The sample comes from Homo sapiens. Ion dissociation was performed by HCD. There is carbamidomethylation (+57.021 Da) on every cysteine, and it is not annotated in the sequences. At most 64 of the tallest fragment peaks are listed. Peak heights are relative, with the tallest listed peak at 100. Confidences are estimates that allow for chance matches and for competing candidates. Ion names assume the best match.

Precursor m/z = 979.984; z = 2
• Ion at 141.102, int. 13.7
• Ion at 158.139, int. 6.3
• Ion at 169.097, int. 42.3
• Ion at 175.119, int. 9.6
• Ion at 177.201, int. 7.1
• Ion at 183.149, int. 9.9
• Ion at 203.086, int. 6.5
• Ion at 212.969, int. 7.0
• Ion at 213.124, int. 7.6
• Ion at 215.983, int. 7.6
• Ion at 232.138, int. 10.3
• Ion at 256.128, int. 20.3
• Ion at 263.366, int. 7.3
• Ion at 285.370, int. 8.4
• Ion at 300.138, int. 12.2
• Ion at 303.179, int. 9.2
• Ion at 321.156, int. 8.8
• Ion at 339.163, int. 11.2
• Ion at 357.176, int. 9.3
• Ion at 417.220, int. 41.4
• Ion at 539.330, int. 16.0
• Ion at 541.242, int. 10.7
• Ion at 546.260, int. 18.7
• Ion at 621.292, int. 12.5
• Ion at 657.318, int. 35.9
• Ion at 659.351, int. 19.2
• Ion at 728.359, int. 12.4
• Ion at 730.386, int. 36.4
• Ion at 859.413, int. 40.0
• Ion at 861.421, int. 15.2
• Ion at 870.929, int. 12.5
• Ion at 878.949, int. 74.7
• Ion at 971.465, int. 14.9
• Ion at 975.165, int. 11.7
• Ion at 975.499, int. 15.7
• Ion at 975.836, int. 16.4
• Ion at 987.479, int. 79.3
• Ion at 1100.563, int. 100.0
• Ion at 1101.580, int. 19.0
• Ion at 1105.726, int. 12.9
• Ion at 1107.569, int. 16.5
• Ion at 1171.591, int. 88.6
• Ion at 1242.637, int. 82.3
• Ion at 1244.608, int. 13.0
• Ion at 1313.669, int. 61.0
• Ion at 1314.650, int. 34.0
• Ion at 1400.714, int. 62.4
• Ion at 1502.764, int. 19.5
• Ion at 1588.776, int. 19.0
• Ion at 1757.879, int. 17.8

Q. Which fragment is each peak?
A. {"y1 +R": 175.119, "y2 +G": 232.138, "y3 +A": 303.179, "y4 +N": 417.220, "y5 +E": 546.260, "y6 +L": 659.351, "y7 +A": 730.386, "y9 +QE": 987.479, "y10 +L": 1100.563, "y11 +A": 1171.591, "y12 +A": 1242.637, "y13 +A": 1313.669, "y14 +S": 1400.714, "y16 +ST": 1588.776, "y18^2+ +PA": 878.949, "b2 +AM": 203.086, "b3 +P": 300.138, "b10": 859.413, "b6-H2O": 541.242, "parent-NH3^2+": 971.465, "internal-PA-CO": 141.102, "internal-PA": 169.097, "internal-PAS": 256.128, "internal-LEN-H2O": 339.163, "internal-LEN": 357.176}

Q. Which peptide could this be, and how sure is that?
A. AMPASTSAAALQEALENAGR, 0.99

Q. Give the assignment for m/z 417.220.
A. m/z 417.220 is assigned as y4, that is, the last 4 residues (NAGR), charge 1+.

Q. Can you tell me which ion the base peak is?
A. That's y10 at m/z 1100.563, in other words the last 10 residues (LQEALENAGR), charge 1+.

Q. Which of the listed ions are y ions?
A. y1, y2, y3, y4, y5, y6, y7, y9, y10, y11, y12, y13, y14, y16 and y18.

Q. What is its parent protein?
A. Nuclear pore complex protein Nup155 (NUP155, O75694), residues 9 to 28.